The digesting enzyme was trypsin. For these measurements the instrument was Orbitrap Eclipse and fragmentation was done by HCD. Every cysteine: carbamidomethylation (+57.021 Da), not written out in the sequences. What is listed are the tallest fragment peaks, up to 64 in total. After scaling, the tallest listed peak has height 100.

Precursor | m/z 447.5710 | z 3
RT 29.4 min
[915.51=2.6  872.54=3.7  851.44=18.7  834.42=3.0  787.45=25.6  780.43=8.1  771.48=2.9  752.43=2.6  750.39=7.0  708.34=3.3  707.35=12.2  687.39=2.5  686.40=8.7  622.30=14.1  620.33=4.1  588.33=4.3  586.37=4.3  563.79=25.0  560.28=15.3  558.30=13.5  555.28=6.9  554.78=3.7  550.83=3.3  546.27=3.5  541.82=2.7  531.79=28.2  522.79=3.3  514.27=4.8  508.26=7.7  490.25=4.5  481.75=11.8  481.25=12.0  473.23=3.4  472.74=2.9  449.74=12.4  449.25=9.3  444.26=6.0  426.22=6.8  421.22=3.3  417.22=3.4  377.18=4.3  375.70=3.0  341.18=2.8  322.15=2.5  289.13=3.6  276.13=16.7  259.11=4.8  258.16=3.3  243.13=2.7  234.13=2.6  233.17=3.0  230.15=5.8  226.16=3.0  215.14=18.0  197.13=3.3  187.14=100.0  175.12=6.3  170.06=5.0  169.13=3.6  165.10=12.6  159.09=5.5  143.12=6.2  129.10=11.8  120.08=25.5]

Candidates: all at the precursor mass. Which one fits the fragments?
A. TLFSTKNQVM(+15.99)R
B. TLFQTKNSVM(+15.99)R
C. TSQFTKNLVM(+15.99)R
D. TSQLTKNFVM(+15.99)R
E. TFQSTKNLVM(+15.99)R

Candidate B. Count the b and y ions that match: 7 for A, 13 for B, 4 for C, 4 for D and 5 for E.

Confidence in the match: 99%
Assignments: 120.08 immonium F | 175.12 y1 | 187.14 a2 | 197.13 b2-18 | 215.14 b2 | 230.15 internal TK | 258.16 y2-64 | 276.13 internal FQ | 322.15 y2 | 375.70 y6^2 | 377.18 internal FQT | 417.22 y7-18^2 | 421.22 y3 | 426.22 y7^2 | 444.26 y4-64 | 481.25 y8-18^2 | 481.75 y8-17^2 | 490.25 y8^2 | 508.26 y4 | 531.79 y9-64^2 | 554.78 y9-18^2 | 555.28 y9-17^2 | 558.30 y5-64 | 563.79 y9^2 | 588.33 y10-64^2 | 620.33 y10^2 | 622.30 y5 | 686.40 y6-64 | 750.39 y6 | 787.45 y7-64 | 834.42 y7-17 | 851.44 y7 | 915.51 y8-64